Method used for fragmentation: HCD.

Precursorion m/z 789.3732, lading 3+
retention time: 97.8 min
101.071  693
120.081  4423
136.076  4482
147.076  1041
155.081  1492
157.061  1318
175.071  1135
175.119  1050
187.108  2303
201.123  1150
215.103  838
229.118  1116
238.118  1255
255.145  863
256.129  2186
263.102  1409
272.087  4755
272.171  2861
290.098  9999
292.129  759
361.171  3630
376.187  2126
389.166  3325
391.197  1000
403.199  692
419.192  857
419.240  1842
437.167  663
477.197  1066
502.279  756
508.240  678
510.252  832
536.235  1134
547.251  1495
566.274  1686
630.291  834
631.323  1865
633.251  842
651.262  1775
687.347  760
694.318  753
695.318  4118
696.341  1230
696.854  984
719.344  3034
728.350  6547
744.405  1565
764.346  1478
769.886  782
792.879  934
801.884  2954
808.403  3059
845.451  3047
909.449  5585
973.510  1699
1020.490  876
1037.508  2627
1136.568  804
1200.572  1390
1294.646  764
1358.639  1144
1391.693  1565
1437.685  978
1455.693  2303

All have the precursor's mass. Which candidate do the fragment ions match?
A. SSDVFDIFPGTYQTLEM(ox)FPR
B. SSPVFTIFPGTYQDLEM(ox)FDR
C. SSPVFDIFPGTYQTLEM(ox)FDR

SSDVFDIFPGTYQTLEM(ox)FPR (A).

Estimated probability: 99%
Matched peaks: {"290.098": "b3", "728.350": "y12++", "909.449": "y7", "272.087": "b3-H2O", "136.076": "immonium Y", "120.081": "immonium F", "695.318": "y5", "361.171": "a4", "389.166": "b4", "808.403": "y6", "845.451": "y7-CH4SO", "719.344": "y12-H2O++", "801.884": "y13++", "272.171": "y2", "1037.508": "y8", "187.108": "internal DV-CO", "1455.693": "y12", "256.129": "internal PGT", "376.187": "internal FDI", "631.323": "y5-CH4SO", "419.240": "y3", "651.262": "b6", "973.510": "y8-CH4SO", "566.274": "y4", "744.405": "y6-CH4SO", "1391.693": "y12-CH4SO", "547.251": "internal PGTYQ", "155.081": "internal PG", "764.346": "b7", "263.102": "internal FD", "1200.572": "y9", "157.061": "b2-H2O", "238.118": "internal PGT-H2O", "201.123": "internal DI-CO", "1358.639": "y11", "175.071": "b2", "536.235": "b5", "229.118": "internal DI", "477.197": "internal DVFD", "175.119": "y1", "147.076": "a2", "1437.685": "y12-H2O", "792.879": "y13-H2O++", "1020.490": "y8-NH3", "255.145": "y2-NH3", "419.192": "internal PGTY", "633.251": "b6-H2O", "215.103": "internal DV", "510.252": "y8-H2O++", "1136.568": "y9-CH4SO", "769.886": "y13-CH4SO++", "1294.646": "y11-CH4SO", "292.129": "internal YQ", "502.279": "y4-CH4SO", "101.071": "immonium Q", "403.199": "internal FPGT", "508.240": "a5"}